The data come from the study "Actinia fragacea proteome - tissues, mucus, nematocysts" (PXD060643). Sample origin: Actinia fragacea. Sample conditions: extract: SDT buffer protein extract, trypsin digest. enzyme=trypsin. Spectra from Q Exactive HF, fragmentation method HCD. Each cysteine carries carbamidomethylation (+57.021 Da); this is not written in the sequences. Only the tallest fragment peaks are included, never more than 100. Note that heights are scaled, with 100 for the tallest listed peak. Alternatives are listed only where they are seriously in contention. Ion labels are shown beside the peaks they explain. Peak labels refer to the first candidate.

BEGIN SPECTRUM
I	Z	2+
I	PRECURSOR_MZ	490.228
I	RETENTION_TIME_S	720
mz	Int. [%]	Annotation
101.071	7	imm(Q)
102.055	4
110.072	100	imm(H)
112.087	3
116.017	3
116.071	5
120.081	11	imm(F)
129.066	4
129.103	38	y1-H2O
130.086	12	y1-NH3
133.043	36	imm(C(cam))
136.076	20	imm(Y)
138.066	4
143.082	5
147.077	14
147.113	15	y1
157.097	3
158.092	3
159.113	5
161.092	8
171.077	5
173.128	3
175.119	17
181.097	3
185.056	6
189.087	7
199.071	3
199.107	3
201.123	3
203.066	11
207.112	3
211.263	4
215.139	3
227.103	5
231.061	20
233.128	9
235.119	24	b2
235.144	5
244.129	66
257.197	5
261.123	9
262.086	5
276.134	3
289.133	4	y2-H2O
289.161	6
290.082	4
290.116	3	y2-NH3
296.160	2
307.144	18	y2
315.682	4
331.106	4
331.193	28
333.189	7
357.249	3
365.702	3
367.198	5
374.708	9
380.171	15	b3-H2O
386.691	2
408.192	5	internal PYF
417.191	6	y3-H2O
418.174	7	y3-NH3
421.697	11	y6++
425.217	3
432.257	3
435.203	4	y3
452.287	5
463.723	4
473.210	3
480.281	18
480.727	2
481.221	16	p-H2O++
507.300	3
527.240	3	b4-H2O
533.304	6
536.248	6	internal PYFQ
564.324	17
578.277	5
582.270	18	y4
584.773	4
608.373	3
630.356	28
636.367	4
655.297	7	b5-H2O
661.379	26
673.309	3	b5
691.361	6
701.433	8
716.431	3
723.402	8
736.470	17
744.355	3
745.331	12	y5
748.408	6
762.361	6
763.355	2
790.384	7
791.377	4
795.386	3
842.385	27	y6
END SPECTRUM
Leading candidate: HPYFQCK, firm, 99%
Elemental formula: C45H62N12O11S
Calculated mass: 978.4382 Da
Cleavages seen: 6 of 6
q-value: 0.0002
Measured neutral mass: 978.441 Da